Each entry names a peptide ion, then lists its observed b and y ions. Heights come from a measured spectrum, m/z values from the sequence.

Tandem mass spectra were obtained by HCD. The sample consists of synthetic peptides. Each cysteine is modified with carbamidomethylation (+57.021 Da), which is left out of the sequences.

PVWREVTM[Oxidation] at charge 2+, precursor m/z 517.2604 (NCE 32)
936.461|3899 "y7"
868.468|1700 "b7"
837.392|10000 "y6"
767.420|2800 "b6"
668.352|1600 "b5"
651.313|1700 "y5"
539.309|400 "b4"
434.737|500 "b7++"
384.214|700 "b6++"
334.679|500 "b5++"
326.160|200 "y5++"
267.101|2400 "y2"
197.128|2600 "b2"
166.053|5801 "y1"

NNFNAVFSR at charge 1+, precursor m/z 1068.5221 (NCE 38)
954.479|400 "y8"
840.436|800 "y7"
693.368|700 "y6"
660.310|700 "b6"
579.325|1500 "y5"
561.242|6401 "b5"
508.288|1100 "y4"
490.204|2800 "b4"
409.219|1700 "y3"
376.162|6602 "b3"
262.151|1400 "y2"
229.093|10000 "b2"
175.119|5200 "y1"

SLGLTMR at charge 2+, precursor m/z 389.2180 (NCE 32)
690.397|200 "y6"
577.313|10000 "y5"
520.291|700 "y4"
407.207|1100 "y3"
306.159|300 "y2"
258.145|500 "b3"
201.123|1200 "b2"
175.119|1300 "y1"

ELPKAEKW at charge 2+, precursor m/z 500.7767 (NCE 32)
796.456|600 "b7"
758.420|6499 "y6"
668.361|500 "b6"
661.367|1600 "y5"
539.319|300 "b5"
533.272|2200 "y4"
462.235|500 "y3"
436.255|500 "y7++"
398.732|100 "b7++"
379.713|10000 "y6++"
333.192|1200 "y2"
331.187|400 "y5++"
243.134|1000 "b2"
205.097|2200 "y1"

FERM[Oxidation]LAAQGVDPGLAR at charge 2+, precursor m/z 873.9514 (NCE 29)
1234.589|2100 "b11"
735.896|200 "y14++"
513.314|10000 "y5"
433.219|100 "b3"
175.119|300 "y1"